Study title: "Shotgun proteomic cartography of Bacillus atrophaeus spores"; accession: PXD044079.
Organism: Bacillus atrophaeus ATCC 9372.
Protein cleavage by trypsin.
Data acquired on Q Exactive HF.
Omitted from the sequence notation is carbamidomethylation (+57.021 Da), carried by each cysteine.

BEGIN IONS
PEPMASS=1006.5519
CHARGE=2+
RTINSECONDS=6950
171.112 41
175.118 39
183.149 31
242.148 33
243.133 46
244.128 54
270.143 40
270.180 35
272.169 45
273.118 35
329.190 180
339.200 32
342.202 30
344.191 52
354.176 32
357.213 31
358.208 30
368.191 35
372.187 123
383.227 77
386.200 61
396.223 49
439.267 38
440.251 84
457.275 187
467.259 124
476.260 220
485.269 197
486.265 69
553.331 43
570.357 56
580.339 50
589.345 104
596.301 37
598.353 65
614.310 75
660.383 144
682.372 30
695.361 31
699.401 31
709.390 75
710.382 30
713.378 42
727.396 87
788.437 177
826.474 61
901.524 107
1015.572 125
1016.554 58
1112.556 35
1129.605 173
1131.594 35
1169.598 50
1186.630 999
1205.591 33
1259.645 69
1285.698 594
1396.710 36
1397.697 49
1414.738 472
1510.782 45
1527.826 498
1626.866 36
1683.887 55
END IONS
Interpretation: LGASGVLEVGNNIQAIFGPR
Confidence: near certain
Backbone bonds with an ion: 17 of 19 | Organism: Bacillus atrophaeus | Observed mass: 2011.089 Da | Order not fixed by the main ion series: L1-G2, S4-G5
Ion assignments: 171.11 (b(2)), 175.12 (y(1)), 242.15 (b(3)), 243.13 (internal-LE), 244.13 (internal-SGV), 270.18 (internal-GVL), 272.17 (y(2)), 273.12 (internal-GASG), 329.19 (y(3)), 342.20 (internal-VLE), 357.21 (internal-SGVL), 358.21 (a(5)), 368.19 (b(5)-H2O), 386.20 (b(5)), 457.28 (a(6)), 467.26 (b(6)-H2O), 476.26 (y(4)), 485.27 (b(6)), 570.36 (a(7)), 580.34 (b(7)-H2O), 589.35 (y(5)), 598.35 (b(7)), 660.38 (y(6)), 699.40 (a(8)), 709.39 (b(8)-H2O), 727.40 (b(8)), 788.44 (y(7)), 826.47 (b(9)), 901.52 (y(8)), 1015.57 (y(9)), 1129.61 (y(10)), 1169.60 (y(11)-NH3), 1186.63 (y(11)), 1285.70 (y(12)), 1396.71 (y(13)-H2O), 1397.70 (y(13)-NH3), 1414.74 (y(13)), 1510.78 (y(14)-NH3), 1527.83 (y(14)), 1626.87 (y(15)), 1683.89 (b(17))